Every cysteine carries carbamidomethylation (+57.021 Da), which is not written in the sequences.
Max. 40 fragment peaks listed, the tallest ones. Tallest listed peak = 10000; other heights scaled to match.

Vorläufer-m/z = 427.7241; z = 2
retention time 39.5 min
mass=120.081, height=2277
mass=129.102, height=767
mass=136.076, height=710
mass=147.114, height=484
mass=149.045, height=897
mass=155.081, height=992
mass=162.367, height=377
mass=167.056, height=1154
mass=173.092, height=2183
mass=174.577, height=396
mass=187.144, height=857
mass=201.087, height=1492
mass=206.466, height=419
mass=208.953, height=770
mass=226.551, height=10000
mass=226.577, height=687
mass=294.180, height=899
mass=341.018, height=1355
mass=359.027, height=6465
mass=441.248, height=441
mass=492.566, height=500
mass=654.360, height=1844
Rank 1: AEAAAFFK - almost certain, 99%
Modifications: none; Formula: C41H59N9O11; Matched intensity: 29%; Residues the ladder does not order: A1-E2
Peaks accounted for:
m/z 147.11: y1
m/z 294.18: y2
m/z 441.25: y3
m/z 654.36: y6
m/z 201.09: b2
m/z 129.10: y1-H2O
m/z 173.09: a2
m/z 120.08: imm(F)

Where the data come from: Sample origin: Fomitopsis pinicola. Enzyme: trypsin. Instrument of acquisition: Orbitrap Exploris 480.